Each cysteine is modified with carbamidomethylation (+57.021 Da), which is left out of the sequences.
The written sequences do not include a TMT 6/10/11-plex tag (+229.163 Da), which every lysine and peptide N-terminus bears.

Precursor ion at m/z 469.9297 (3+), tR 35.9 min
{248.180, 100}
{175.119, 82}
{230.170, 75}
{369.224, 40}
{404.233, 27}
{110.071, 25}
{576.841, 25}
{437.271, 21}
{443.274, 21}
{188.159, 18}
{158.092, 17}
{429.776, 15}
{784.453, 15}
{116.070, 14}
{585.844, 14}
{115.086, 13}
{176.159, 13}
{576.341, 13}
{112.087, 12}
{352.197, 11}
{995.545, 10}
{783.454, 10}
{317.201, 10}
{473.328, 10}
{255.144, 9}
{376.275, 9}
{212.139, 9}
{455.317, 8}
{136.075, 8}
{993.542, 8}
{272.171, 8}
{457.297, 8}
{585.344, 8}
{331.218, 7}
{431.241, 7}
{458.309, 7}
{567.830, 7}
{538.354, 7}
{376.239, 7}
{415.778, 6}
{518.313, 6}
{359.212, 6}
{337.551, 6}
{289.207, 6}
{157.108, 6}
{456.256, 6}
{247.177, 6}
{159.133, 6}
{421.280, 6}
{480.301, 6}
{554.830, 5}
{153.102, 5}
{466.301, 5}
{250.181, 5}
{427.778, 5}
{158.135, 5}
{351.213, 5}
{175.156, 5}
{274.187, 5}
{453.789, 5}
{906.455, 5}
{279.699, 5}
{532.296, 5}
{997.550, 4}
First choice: SSPKT(ph)PPR
Confidence: 99%
Chemical formula: C53[13C]8H105N14[15N]2O19P
Calculated monoisotopic mass: 1406.7689 Da
Precursor error: -1.1 ppm
Backbone bonds with an ion: 6 of 7
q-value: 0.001
Species: Homo sapiens
Peak assignments: 175.119 = y1, 272.171 = y2, 369.224 = y3, 317.201 = b1, 404.233 = b2, 429.776 = b4++, 157.108 = y1-H2O, 158.092 = y1-NH3, 255.144 = y2-NH3, 351.213 = y3-H2O, 352.197 = y3-NH3, 453.789 = y6-H3PO4++, 289.207 = a1, 376.239 = a2, 437.271 = p-H3PO4+++, 112.087 = immonium R-NH3, 230.170 = tag ion

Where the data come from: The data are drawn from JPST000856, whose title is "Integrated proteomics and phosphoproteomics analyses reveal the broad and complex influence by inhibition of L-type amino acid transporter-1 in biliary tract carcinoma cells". The sample comes from Homo sapiens. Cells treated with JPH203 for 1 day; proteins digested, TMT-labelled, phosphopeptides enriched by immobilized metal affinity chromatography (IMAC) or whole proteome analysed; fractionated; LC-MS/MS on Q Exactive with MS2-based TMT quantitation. Experimental condition: strain: KKU-213; material: biliary tract cancer cells; extract: IMAC phosphopeptide enrichment. Digestion of the proteins employed trypsin. The measurements were made on Q Exactive.